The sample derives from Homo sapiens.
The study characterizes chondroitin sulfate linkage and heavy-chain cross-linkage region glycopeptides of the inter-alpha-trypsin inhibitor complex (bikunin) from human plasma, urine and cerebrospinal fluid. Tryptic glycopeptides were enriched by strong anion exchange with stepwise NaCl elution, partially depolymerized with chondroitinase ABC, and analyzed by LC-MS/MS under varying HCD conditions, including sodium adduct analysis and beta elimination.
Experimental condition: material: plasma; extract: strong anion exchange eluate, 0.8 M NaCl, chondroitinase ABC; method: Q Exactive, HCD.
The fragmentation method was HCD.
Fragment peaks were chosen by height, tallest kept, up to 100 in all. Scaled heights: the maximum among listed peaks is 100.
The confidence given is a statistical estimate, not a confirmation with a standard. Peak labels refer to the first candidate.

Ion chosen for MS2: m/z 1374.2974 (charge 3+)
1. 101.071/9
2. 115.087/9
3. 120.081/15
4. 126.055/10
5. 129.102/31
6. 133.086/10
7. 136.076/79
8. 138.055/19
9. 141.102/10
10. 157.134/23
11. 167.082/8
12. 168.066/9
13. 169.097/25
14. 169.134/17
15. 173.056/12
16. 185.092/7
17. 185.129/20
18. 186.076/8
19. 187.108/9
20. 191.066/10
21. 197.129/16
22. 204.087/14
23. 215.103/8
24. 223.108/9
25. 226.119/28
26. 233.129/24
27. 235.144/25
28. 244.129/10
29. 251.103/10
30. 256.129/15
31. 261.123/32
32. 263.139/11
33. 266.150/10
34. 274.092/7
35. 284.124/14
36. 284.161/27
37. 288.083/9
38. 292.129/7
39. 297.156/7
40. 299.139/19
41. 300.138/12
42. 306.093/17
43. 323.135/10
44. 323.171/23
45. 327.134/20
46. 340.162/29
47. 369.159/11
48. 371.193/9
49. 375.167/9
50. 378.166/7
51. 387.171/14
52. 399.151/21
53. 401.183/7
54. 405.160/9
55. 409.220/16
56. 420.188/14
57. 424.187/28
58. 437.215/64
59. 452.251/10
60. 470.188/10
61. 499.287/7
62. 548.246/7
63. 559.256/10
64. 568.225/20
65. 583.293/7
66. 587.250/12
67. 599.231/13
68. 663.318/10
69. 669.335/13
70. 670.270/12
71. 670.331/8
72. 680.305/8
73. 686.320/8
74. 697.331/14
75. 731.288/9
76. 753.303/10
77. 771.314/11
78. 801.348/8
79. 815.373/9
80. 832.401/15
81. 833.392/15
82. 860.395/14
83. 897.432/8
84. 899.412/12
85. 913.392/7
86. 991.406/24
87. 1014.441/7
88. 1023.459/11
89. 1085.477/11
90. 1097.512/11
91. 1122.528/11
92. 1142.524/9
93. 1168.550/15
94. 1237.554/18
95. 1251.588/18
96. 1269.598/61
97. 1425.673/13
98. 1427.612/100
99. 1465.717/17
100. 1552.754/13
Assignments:
191.066	y2
306.093	y3
405.160	y4
568.225	y5
731.288	y6
991.406	y8
1427.612	y12
185.129	b2
371.193	b4
499.287	b5
897.432	b9
1097.512	b11
1168.550	b12
1269.598	b13
1465.717	b15
1552.754	b16
173.056	y2-18
288.083	y3-18
1251.588	b13-18
157.134	a2
256.129	int(SPA)
266.150	int(PVS-18)
284.124	int(PGE)
284.161	int(PVS)
300.138	int(PAM)
323.171	int(QPP)
340.162	int(PQN)
375.167	int(NPY)
378.166	int(YVD)
387.171	int(SPAM)
399.151	int(PGED)
424.187	int(PYY)
437.215	int(PPQN)
452.251	int(PVSPA)
470.188	int(PGEDA)
583.293	int(PVSPAM)
587.250	int(PYYY)
599.231	int(PGEDAE)
663.318	int(PAMSYL)
686.320	int(PYYYV)
697.331	int(PPQNPY)
801.348	int(PYYYVD)
101.071	Imm-Q
136.076	Imm-Y
Matches:
1) AIADKPGEDAEATPVSPAMSYLTSYQPPQNPYYYVDGD	0.90
Monoisotopic mass: 4119.8572 Da | Precursor error: +3.2 ppm | Matched intensity: 55% | Cleavages seen: 16 of 37 | Source protein: Inter-alpha-trypsin inhibitor heavy chain H3 (ITIH3, Q06033) | Organism: Homo sapiens | Precursor neutral mass: 4119.870 Da